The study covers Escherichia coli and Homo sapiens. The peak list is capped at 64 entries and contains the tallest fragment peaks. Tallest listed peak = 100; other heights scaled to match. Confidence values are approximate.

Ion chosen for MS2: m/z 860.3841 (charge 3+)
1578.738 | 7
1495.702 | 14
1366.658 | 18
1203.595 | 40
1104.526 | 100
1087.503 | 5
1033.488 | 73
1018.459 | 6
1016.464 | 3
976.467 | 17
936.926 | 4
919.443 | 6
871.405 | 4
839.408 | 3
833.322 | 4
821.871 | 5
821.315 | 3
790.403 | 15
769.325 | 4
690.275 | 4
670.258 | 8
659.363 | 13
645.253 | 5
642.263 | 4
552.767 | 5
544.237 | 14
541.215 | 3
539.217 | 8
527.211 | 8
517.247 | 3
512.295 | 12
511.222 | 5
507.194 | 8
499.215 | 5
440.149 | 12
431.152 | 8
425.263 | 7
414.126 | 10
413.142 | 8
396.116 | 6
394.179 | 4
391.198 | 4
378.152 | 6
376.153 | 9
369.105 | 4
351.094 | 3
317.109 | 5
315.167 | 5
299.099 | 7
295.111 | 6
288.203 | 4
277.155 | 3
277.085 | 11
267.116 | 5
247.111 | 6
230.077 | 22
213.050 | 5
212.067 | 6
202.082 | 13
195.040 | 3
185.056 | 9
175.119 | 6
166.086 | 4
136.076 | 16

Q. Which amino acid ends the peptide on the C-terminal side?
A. R (arginine).

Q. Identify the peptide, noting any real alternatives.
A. DNSNLYMVM[Oxidation]EYVAGGEMFSHLR
Probability: 0.98

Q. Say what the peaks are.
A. y1 = 175.12, y2 = 288.20, y3 = 425.26, y4 = 512.30, y5 = 659.36, y6 = 790.40, y7 = 919.44, y8 = 976.47, y9 = 1033.49, y9++ = 517.25, y10 = 1104.53, y10++ = 552.77, y11 = 1203.60, y12 = 1366.66, y13 = 1495.70, y14++ = 821.87, y15++ = 871.41, y16++ = 936.93, y17++ = 1018.46, b2 = 230.08, b3 = 317.11, b4 = 431.15, b5 = 544.24, y9-NH3 = 1016.46, y10-NH3 = 1087.50, y14-CH4SO = 1578.74, y15-CH4SO++ = 839.41, b2-H2O = 212.07, b2-NH3 = 213.05, b3-H2O = 299.10, b4-H2O = 413.14, b4-NH3 = 414.13, b5-NH3 = 527.21, b6-NH3 = 690.28, b7-NH3 = 821.32, a2 = 202.08, int(VM[Oxidation]) = 247.11, int(YM-CO) = 267.12, int(M[Oxidation]E) = 277.09, int(LY) = 277.16, int(YM) = 295.11, int(SNL) = 315.17, int(VM[Oxidation]E) = 376.15, int(MVM[Oxidation]) = 378.15, int(NLY) = 391.20, int(YMV) = 394.18, int(M[Oxidation]EY) = 440.15, int(MVM[Oxidation]E) = 507.19, int(VM[Oxidation]EY) = 539.22, int(YMVM[Oxidation]) = 541.22, imm Y = 136.08

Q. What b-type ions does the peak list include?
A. b2, b3, b4 and b5.